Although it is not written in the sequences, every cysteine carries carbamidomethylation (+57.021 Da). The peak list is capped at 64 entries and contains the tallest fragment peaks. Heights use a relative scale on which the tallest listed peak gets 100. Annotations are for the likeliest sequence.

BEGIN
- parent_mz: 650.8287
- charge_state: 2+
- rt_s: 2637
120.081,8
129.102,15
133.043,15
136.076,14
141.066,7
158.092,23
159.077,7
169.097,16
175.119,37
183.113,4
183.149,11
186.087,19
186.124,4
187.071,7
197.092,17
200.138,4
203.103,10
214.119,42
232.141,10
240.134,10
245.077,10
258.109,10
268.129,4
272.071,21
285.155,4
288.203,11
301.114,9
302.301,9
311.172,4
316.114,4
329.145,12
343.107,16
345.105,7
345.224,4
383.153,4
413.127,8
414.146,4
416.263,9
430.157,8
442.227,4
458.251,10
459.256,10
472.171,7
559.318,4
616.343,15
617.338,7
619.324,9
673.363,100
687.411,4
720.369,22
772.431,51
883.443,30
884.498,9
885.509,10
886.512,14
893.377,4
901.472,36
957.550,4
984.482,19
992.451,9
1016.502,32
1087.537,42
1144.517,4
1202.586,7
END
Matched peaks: y1 175.119 | y2 232.141 | y3 345.224 | y4 416.263 | y5 559.318 | y6 616.343 | y7 673.363 | y8 772.431 | y9 901.472 | y10 1016.502 | y11 1087.537 | b2 214.119 | b3 285.155 | y1-NH3 158.092 | b2-NH3 197.092 | b3-NH3 268.129 | b4-NH3 383.153 | a2 186.124 | internal-AD-CO 159.077 | internal-NA 186.087 | internal-AD 187.071 | internal-DE 245.077 | internal-GGE[+14.0157] 258.109 | internal-NAD 301.114 | internal-ADE 316.114 | internal-GGE[+14.0157]A 329.145 | internal-NADE 430.157
Peptide call: VNADEVGGE[+14.0157]ALGR
ID confidence: probable
PTMs: methylation on E9; Elemental formula: C53H89N17O21; Precursor mass error: +0.7 ppm; Intensity explained: 58%; Cleavages seen: 11 of 12; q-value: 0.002; Order taken from the database: V1-N2

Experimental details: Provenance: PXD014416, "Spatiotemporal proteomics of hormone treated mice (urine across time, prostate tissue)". Source species: Mus musculus. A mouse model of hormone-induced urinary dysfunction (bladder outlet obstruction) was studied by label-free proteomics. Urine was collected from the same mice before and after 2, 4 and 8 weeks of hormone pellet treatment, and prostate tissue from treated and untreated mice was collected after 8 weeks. Conditions of this sample: material: prostate; treatment: untreated; time: 8 weeks. Peptides were produced with trypsin as the protease. Setup: Q Exactive, HCD.